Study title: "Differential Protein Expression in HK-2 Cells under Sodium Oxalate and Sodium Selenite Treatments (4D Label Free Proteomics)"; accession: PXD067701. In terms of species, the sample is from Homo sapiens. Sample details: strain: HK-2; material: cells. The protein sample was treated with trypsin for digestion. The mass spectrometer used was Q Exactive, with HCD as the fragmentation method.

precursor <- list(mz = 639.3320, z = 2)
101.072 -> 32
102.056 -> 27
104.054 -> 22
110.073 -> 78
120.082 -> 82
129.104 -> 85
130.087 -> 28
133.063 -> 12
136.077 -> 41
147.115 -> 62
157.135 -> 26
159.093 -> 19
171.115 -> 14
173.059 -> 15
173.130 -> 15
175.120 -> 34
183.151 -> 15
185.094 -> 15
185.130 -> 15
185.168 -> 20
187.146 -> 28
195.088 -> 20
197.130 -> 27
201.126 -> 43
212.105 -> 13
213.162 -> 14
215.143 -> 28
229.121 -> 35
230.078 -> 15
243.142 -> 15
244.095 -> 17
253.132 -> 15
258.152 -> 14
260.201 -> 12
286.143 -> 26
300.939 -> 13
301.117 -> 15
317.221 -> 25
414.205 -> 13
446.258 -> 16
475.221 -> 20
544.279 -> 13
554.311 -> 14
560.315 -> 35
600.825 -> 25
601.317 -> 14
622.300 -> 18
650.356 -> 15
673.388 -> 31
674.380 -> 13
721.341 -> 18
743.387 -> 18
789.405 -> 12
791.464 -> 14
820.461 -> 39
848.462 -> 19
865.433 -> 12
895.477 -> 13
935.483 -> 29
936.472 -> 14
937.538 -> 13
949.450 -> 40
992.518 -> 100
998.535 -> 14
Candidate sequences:
* GDIGDFINEGLK 99%
Molecular formula: C56H88N14O20
Monoisotopic mass: 1276.6299 Da
Explained intensity: 41%
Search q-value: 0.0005
Species: Homo sapiens
Measured neutral mass: 1276.649 Da
Specificity: one end was not made by the enzyme
Ions assigned: 102.06 = imm. E; 120.08 = imm. F; 129.10 = y1-H2O; 130.09 = y1-NH3; 147.12 = y1; 173.06 = b2; 258.15 = a3; 260.20 = y2; 286.14 = b3; 301.12 = int NEG; 317.22 = y3; 414.21 = int INEG; 446.26 = y4; 560.32 = y5; 673.39 = y6; 820.46 = y7; 935.48 = y8; 992.52 = y9